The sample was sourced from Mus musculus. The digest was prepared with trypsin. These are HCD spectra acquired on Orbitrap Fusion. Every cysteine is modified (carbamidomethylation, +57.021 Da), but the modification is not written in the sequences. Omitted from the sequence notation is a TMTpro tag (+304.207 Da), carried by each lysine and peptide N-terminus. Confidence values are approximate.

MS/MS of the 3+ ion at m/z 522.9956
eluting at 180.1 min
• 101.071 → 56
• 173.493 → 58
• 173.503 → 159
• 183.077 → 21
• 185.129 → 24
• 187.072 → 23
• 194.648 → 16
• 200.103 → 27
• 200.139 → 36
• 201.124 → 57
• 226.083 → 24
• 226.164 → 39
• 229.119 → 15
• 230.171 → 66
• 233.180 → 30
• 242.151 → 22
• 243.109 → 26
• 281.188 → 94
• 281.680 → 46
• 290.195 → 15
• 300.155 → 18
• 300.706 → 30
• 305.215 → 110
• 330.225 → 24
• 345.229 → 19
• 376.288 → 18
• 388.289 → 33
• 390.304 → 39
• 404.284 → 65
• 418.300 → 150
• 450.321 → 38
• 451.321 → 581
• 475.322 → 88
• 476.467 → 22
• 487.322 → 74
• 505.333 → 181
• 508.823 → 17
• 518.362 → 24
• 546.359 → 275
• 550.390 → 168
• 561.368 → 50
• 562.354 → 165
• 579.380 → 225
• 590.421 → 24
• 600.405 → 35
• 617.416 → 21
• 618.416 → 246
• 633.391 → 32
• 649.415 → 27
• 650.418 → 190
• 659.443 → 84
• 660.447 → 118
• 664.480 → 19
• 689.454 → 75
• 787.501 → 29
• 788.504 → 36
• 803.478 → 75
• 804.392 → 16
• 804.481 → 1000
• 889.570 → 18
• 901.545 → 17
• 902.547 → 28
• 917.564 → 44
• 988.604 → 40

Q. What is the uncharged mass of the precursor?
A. Applying (m/z − 1.00728) × 3 yields 1565.965 Da.

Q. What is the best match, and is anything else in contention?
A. ISLADIAQK
Confidence: high

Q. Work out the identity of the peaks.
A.
101.071 → immonium Q
185.129 → int LA
187.072 → int AD
200.103 → int AQ
201.124 → int SL
226.164 → y1++
229.119 → int DI
281.680 → y2-NH3++
290.195 → y2++
300.155 → int LAD
305.215 → whole tag
390.304 → a1
418.300 → b1
451.321 → y1
487.322 → b2-H2O
505.333 → b2
561.368 → y2-H2O
562.354 → y2-NH3
579.380 → y2
590.421 → a3
600.405 → b3-H2O
618.416 → b3
633.391 → y3-NH3
650.418 → y3
689.454 → b4
804.481 → b5
889.570 → a6
917.564 → b6
988.604 → b7
Probably mixed in: VAALQNLVK [z=3] - b2 475.322, b3 546.359, y2 550.390, b4 659.443, b5 787.501, b6 901.545